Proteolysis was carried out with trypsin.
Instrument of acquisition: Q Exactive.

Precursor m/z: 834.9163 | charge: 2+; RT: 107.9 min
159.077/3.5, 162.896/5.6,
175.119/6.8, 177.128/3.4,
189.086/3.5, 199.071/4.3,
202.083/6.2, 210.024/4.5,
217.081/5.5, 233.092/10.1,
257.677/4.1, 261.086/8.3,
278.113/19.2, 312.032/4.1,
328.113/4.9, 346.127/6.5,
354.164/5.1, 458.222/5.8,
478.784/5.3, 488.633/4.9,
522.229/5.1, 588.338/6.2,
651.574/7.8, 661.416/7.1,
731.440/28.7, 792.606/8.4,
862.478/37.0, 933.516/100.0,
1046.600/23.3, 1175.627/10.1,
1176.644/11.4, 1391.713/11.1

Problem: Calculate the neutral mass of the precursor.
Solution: 1667.818 Da, from (m/z − 1.00728) × 2.

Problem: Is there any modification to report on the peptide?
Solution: Nope.

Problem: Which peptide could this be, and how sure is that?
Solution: YNSEEIAMATVTALR
Confidence: 0.99

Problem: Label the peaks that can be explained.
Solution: 175.119 (y1) | 731.440 (y7) | 862.478 (y8) | 933.516 (y9) | 1046.600 (y10) | 1391.713 (y13) | 278.113 (b2) | 261.086 (b2-NH3) | 189.086 (int(SE-CO)) | 199.071 (int(SE-H2O)) | 202.083 (int(NS)) | 217.081 (int(SE))

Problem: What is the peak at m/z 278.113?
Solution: The ion b2 gives the peak at m/z 278.113; it corresponds to the first 2 residues (YN), charge 1+.

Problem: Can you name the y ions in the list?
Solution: y1, y7, y8, y9, y10 and y13.